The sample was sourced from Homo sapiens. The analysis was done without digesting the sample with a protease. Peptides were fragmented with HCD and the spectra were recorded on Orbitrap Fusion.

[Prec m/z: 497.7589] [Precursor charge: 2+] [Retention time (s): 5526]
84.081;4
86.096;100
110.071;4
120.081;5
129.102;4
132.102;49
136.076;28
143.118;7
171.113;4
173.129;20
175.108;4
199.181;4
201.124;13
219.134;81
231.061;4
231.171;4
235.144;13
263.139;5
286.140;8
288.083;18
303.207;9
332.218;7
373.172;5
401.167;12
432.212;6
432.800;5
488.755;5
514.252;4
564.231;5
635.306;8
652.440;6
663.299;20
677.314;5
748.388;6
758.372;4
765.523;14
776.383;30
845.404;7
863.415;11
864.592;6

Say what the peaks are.
Imm-L/I at 86.10, y1 at 132.10, Imm-Y at 136.08, int GL-CO at 143.12, int GL at 171.11, y2-H2O at 201.12, y2 at 219.13, int DD at 231.06, a2 at 235.14, b2 at 263.14, int DGL at 286.14, int DDG at 288.08, y3 at 332.22, int DDGL at 401.17, parent-H2O^2 at 488.76, a6 at 635.31, b6 at 663.30, a7 at 748.39, b7-H2O at 758.37, b7 at 776.38, b8-H2O at 845.40, b8 at 863.42

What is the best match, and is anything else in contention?
YVDDGLISL
ID confidence: firm
Could also be: nothing close

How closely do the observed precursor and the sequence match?
Calculated m/z 497.7582 implies an error of +1.4 ppm.

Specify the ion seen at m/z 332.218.
Identity of m/z 332.218: y3 - the last 3 residues (ISL), charge 1+.